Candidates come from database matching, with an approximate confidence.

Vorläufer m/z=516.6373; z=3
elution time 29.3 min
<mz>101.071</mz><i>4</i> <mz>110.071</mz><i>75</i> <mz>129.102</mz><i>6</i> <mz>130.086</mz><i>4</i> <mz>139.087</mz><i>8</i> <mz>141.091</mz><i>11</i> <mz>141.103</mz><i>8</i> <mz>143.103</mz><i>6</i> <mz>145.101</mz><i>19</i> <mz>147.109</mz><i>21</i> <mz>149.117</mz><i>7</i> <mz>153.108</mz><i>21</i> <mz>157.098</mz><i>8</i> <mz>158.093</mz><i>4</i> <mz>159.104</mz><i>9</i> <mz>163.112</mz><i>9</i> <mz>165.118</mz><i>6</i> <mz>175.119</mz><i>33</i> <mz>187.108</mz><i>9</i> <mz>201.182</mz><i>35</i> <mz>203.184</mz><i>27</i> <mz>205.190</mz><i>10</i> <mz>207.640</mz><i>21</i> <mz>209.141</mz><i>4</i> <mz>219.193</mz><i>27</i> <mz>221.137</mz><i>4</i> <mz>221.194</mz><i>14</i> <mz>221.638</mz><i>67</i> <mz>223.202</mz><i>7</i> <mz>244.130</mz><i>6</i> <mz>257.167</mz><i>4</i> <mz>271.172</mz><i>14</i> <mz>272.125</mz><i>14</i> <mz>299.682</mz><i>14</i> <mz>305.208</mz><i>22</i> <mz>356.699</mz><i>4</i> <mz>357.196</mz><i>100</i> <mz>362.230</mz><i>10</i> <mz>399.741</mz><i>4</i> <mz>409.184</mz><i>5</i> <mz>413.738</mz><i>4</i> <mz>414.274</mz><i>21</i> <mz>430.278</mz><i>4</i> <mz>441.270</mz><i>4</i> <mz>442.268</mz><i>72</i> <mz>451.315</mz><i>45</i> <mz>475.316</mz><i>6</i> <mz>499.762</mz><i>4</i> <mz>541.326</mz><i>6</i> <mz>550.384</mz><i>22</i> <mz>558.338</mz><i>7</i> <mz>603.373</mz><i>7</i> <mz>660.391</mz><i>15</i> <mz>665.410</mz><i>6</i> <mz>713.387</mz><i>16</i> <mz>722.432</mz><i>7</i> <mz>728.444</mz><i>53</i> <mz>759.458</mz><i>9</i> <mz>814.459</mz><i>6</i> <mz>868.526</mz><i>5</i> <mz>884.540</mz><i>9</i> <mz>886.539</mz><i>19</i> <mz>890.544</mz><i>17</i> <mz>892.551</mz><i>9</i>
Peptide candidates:
#1 [iTRAQ8plex]-HVGDLGN[Deamidated]VK[iTRAQ8plex] | very strong, 99%
Elemental formula: C54[13C]14H114N18[15N]2O20; Calculated monoisotopic mass: 1546.8929 Da; Error: -1.8 ppm; Intensity explained: 47%; Backbone bonds with an ion: 8 of 8; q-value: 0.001; Order taken from the database: none
Fragment matches: y1 (451.315), y2 (550.384), y3 (665.410), y4 (722.432), b1 (442.268), b1(2+) (221.638), b2(2+) (271.172), b3(2+) (299.682), b4 (713.387), b4(2+) (357.196), b5(2+) (413.738), b7(2+) (499.762), a1 (414.274), int(VG-CO) (129.102), int(VG) (157.098), int(VGD) (272.125), imm H (110.071)

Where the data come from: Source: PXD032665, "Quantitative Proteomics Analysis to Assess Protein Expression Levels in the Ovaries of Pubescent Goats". The sample was taken from Capra hircus. Experimental condition: strain: Anhui white goat; material: ovary; itraq mix: prepubertal and pubertal ovaries. Digestion: trypsin. Data acquired on Q Exactive HF.